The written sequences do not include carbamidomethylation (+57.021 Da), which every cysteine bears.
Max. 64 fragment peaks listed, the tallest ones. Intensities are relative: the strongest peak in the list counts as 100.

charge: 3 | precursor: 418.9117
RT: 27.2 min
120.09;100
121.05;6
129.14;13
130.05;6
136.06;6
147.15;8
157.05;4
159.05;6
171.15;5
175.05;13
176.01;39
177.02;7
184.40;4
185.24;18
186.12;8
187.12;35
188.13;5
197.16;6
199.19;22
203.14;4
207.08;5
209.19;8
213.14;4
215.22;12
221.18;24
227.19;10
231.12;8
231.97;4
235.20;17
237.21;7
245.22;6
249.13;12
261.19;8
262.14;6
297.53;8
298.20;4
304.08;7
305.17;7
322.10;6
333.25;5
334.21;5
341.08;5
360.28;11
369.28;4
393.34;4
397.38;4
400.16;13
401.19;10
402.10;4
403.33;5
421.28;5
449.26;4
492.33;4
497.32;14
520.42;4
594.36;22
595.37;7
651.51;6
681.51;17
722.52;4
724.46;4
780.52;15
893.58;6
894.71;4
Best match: FTILVSPHVNK
Reliability: almost certain
Modifications: none
Elemental formula: C59H95N15O15
Monoisotopic mass: 1253.7132 Da
Explained intensity: 45%
Cleavages seen: 9 of 10
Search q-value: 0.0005
Measured neutral mass: 1253.713 Da
Residues the ladder does not order: F1-T2
Labelled peaks: 120.09: immonium F, 221.18: a2, 199.19: y5 3+, 594.36: y5, 681.51: y6, 780.52: y7, 497.32: y4, 129.14: y1-H2O, 249.13: b2, 360.28: y3, 147.15: y1, 231.12: b2-H2O, 261.19: y2, 595.37: y5 M+1, 893.58: y8, 334.21: a3, 894.71: y8 M+1

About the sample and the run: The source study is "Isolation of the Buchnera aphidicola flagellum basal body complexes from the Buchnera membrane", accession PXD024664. Sample species: Buchnera aphidicola str. APS (Acyrthosiphon pisum). Sample conditions: strain: APS (symbiont of Acyrthosiphon pisum); material: Buchnera cells isolated from pea aphids; host: Acyrthosiphon pisum line LSR1, 4th instar. Protein digestion was performed with trypsin. Spectra from Orbitrap Fusion. Fragment m/z values are accurate only to about 0.5.